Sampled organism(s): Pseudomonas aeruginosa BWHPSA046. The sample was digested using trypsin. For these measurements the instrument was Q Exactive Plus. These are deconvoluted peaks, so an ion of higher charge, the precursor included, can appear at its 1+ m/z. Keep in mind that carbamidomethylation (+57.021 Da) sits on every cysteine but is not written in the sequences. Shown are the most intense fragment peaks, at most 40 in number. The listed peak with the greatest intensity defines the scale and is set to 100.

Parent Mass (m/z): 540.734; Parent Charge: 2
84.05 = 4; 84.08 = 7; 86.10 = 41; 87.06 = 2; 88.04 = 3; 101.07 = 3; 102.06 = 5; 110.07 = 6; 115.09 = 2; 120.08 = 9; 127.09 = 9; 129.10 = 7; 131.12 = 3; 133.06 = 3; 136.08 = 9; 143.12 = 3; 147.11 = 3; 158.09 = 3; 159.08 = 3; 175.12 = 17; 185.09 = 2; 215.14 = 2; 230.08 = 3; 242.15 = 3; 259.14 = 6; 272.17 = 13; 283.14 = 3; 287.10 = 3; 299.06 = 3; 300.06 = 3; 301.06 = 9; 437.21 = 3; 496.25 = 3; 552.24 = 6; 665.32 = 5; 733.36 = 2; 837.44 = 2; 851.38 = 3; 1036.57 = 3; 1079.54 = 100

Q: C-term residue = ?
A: Arginine (R)

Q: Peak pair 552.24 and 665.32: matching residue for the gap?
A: The difference is 113.08, which corresponds to leucine or isoleucine (L/I), residue mass 113.08.

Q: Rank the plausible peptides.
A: DNGEIDFDR (99%)

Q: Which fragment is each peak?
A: y1 = 175.12; y3 = 437.21; y4 = 552.24; y5 = 665.32; y7 = 851.38; b2 = 230.08; b3 = 287.10; y1-NH3 = 158.09; a1 = 88.04; imm. E-H2O = 84.05; imm. L/I = 86.10; imm. N = 87.06; imm. E = 102.06; imm. F = 120.08

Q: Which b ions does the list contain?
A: b2 and b3.

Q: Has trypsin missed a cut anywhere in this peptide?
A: Zero missed sites.

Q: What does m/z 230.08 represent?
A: m/z 230.08 is b2: the first 2 residues (DN), charge 1+.